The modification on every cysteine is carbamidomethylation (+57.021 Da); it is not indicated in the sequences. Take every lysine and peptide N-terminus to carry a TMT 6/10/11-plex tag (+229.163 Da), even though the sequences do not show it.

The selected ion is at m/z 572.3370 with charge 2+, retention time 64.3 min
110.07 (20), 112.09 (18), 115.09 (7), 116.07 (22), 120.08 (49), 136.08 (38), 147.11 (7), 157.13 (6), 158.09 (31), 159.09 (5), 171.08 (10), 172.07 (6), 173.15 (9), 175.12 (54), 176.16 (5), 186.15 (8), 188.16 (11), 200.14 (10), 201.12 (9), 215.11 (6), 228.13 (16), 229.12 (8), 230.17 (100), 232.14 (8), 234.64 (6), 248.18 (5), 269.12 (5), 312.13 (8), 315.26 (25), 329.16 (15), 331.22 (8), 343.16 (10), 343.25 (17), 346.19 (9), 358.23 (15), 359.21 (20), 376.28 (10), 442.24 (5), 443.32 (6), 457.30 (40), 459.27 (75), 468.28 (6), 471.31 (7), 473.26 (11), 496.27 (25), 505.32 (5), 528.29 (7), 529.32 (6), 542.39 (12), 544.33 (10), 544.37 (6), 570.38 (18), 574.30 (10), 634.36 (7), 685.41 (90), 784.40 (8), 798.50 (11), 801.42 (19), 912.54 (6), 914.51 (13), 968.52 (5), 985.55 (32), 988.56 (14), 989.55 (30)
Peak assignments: {"175.12": "y1 +R", "232.14": "y2 +G", "346.19": "y3 +N", "459.27": "y4 +L", "574.30": "y5 +D", "801.42": "y7 +NI", "343.25": "b1 +L", "457.30": "b2 +N", "570.38": "b3 +I", "685.41": "b4 +D", "798.50": "b5 +L", "912.54": "b6 +N", "158.09": "y1-NH3", "215.11": "y2-NH3", "329.16": "y3-NH3", "442.24": "y4-NH3", "784.40": "y7-NH3", "315.26": "a1", "542.39": "a3", "172.07": "internal NG", "200.14": "internal NI-CO", "201.12": "internal ID-CO", "228.13": "internal NI", "229.12": "internal ID", "343.16": "internal NID", "112.09": "Imm-R-NH3", "230.17": "tag ion"}
Best candidate: LNIDLNGR, 99%
Modifications: only the fixed ones
Formula: C46[13C]4H87N14[15N]O15
Monoisotopic mass: 1142.6611 Da
Mass error: -1.4 ppm
Explained intensity: 58%
Cleavages seen: 7 of 7
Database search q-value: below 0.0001
Taxon: Drosophila melanogaster
Stretches of unproven order: none

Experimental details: Origin (species): Drosophila melanogaster. Sample details: extract: iPOND streptavidin pull-down of EdU-labelled nascent chromatin; multiplexed conditions: EdU pulse and thymidine chase replicates. Enzymatic digestion was performed using trypsin. The fragmentation method was HCD.